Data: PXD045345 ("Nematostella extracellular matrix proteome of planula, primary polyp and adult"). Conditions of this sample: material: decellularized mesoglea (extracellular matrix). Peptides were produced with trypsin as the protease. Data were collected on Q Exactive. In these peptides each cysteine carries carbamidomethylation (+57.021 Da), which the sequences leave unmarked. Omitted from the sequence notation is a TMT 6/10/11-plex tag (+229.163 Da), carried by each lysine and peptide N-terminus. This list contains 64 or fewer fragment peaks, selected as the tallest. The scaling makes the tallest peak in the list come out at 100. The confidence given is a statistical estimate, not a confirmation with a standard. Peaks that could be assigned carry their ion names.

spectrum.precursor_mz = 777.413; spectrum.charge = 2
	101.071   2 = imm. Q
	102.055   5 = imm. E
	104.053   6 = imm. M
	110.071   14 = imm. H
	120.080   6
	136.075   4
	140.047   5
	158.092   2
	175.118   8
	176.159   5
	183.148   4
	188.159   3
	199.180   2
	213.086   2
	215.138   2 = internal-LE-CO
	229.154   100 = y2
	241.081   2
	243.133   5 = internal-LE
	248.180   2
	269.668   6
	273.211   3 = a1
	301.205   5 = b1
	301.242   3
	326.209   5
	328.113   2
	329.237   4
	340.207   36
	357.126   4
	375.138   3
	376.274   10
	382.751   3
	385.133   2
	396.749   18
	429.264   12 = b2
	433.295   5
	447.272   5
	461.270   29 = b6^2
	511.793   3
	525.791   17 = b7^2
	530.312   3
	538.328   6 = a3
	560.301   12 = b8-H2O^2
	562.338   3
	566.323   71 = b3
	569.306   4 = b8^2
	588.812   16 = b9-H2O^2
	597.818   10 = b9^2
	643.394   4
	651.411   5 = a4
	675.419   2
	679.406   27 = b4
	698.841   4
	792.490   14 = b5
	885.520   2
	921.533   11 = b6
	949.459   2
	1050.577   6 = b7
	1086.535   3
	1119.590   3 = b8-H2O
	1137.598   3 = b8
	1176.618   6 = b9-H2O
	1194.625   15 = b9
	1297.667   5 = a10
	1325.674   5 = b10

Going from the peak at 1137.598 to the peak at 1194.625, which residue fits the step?
The residue matching the gap of 57.027 is glycine (G), residue mass 57.021.

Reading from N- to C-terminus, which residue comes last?
That is leucine or isoleucine (L/I).

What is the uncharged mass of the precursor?
Using (m/z − 1.00728) × 2, the mass is 1552.811 Da.

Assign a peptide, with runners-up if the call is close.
{"AQHILEESGMPL": "99%"}

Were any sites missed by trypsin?
None present.